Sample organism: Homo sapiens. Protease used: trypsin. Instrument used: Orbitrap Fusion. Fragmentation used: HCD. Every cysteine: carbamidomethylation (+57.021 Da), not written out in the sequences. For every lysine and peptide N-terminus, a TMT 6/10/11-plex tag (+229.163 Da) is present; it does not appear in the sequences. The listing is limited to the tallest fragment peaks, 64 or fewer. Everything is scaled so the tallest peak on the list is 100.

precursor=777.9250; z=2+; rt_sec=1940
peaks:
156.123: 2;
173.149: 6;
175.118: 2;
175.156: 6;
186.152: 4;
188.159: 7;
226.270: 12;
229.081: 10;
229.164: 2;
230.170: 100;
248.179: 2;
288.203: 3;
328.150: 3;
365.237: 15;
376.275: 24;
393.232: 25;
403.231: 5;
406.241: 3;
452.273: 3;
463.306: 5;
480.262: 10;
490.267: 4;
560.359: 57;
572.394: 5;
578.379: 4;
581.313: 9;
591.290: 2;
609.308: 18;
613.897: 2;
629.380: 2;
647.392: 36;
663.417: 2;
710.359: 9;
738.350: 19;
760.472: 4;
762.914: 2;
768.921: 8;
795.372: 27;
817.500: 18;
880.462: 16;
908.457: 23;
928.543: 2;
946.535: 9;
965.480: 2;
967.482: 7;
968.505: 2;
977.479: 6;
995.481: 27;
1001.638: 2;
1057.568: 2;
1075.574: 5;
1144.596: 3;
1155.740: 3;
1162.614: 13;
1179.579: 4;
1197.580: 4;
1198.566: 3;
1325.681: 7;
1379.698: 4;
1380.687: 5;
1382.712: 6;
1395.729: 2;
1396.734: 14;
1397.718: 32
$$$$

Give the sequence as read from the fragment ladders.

At charge 2+, a precursor m/z of 777.9250 gives a neutral mass of 1553.835 Da.

y series, C-terminal end first, starting from the mass of water plus a proton (19.018):
y1 376.275: +357.257 = K(+229.16)
y2 463.306: +87.031 = S
y3 560.359: +97.053 = P
y4 647.392: +87.033 = S
y5 760.472: +113.080 = L/I
y6 817.500: +57.028 = G
y7 946.535: +129.035 = E
y8 1075.574: +129.039 = E
y9 1162.614: +87.040 = S
Subtracting the last y ion from MH+: 392.23 = Y with the terminal +229.16

b series from the N-terminal end, starting value H+ (1.007):
b1 393.232: +392.225 = Y with the terminal +229.16
b2 480.262: +87.030 = S
b3 609.308: +129.046 = E
b4 738.350: +129.042 = E
b5 795.372: +57.022 = G
b6 908.457: +113.085 = L/I
b7 995.481: +87.024 = S
b9 1179.579: +184.098 = a gap that could be P + S
Whole peptide (MH+, less water) minus the last b ion: 357.25 = K(+229.16)

Result: YSEEGLSPSK, 1553.834 Da (calculated). These steps cannot tell L from I.

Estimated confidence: 0.99
Interpreted peaks: 230.170 whole tag | 365.237 a1 | 376.275 y1 | 393.232 b1 | 452.273 a2 | 463.306 y2 | 480.262 b2 | 560.359 y3 | 581.313 a3 | 591.290 b3-H2O | 609.308 b3 | 629.380 y4-H2O | 647.392 y4 | 710.359 a4 | 738.350 b4 | 760.472 y5 | 768.921 precursor-H2O++ | 795.372 b5 | 817.500 y6 | 880.462 a6 | 908.457 b6 | 928.543 y7-H2O | 946.535 y7 | 977.479 b7-H2O | 995.481 b7 | 1057.568 y8-H2O | 1075.574 y8 | 1144.596 y9-H2O | 1162.614 y9 | 1179.579 b9